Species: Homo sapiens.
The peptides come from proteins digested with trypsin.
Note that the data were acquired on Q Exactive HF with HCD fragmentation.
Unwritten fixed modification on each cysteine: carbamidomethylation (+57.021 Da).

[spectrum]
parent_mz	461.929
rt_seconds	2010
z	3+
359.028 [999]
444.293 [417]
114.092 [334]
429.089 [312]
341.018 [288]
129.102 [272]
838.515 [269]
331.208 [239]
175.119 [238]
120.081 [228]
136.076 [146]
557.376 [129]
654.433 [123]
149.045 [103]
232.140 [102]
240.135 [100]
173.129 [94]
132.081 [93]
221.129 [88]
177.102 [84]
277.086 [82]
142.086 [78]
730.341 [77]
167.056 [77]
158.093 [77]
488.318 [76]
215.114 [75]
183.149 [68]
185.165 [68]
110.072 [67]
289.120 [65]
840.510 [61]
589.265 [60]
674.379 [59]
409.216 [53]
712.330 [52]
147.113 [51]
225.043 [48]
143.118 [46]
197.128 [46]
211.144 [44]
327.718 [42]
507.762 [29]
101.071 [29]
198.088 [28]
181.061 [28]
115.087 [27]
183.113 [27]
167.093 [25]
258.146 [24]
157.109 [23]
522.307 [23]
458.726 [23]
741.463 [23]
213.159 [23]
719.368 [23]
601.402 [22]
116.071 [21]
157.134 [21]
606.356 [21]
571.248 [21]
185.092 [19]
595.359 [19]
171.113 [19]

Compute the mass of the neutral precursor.
With 1.00728 as the proton mass, (m/z − 1.00728) × 3 = 1382.765 Da.

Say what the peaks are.
175.119 y1
232.140 y2
331.208 y3
444.293 y4
557.376 y5
654.433 y6
327.718 y6++
741.463 y7
838.515 y8
142.086 b1
289.120 b2
730.341 b6
157.109 y1-H2O
158.093 y1-NH3
215.114 y2-NH3
712.330 b6-H2O
114.092 a1

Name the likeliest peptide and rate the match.
[Acetyl]-VM[Oxidation]EKPSPLLVGR
Estimated probability: 99%
Competing matches: nothing close

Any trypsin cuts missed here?
Missed cleavages: none.